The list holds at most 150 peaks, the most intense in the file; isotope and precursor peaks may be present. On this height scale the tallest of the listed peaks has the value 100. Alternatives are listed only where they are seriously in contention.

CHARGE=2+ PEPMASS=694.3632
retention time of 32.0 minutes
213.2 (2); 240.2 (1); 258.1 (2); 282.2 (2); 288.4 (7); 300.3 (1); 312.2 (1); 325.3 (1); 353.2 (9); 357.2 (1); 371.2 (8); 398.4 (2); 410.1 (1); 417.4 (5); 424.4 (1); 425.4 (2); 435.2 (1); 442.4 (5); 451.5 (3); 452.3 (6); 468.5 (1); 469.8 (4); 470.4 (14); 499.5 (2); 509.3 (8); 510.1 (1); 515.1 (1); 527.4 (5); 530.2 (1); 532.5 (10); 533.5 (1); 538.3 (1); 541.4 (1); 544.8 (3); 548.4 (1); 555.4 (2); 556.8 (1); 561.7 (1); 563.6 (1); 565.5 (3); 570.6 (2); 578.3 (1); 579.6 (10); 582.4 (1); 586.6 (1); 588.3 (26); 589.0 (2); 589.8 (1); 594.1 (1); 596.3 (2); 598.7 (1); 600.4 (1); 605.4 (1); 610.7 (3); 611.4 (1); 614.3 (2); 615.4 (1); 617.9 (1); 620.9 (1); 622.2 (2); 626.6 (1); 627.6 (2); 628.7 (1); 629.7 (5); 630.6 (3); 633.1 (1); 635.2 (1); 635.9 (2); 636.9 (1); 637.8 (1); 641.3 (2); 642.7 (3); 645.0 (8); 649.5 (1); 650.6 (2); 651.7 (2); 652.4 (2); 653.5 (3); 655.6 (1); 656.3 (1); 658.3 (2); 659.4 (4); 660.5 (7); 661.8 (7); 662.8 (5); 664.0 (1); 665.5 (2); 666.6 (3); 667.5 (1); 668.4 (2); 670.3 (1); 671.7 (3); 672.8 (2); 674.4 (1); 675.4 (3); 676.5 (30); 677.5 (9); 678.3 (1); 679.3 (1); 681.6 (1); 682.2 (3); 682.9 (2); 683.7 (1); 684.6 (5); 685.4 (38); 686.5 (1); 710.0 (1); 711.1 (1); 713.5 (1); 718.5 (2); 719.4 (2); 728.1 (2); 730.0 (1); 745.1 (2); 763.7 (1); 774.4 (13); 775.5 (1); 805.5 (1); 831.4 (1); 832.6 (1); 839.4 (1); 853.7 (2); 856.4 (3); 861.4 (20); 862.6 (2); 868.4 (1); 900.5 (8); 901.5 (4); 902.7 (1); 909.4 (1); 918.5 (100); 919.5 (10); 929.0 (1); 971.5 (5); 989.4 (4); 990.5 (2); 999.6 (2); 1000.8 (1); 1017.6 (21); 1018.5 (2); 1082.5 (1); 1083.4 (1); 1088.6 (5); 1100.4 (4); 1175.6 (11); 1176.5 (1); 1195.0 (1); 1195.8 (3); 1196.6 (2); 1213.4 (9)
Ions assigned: 288.4: y2, 417.4: y3, 532.5: y4, 660.5: y5, 774.4: y6, 861.4: y7, 918.5: y8, 1017.6: y9, 1088.6: y10, 544.8: y10++, 1175.6: y11, 588.3: y11++, 371.2: b4, 470.4: b5, 527.4: b6, 856.4: b9, 971.5: b10, 1213.4: b12, 900.5: y8-H2O, 999.6: y9-H2O, 579.6: y11-H2O++, 353.2: b4-H2O, 452.3: b5-H2O, 596.3: b7-H2O, 442.4: a5, 509.3: b6-H2O or y9++, 685.4: precursor-H2O++, 533.5: y4 iso1, 775.5: y6 iso1, 862.6: y7 iso1, 919.5: y8 iso1, 1018.5: y9 iso1, 1176.5: y11 iso1
Match: LVSAVGSNQDEIR - 99%
Mods: none
Precursor error: +1.1 ppm
Share of listed intensity explained: 60%
Bond coverage: 11 of 12
Measured neutral mass: 1386.712 Da

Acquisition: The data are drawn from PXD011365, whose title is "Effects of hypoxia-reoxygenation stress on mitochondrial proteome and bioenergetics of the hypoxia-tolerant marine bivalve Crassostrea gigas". The sample analysed here came from Magallana gigas. Recorded for this sample: material: gill mitochondria. Protease used: trypsin. Fragmentation technique: CID. Fragments were measured at unit resolution, so match them within 0.5 m/z.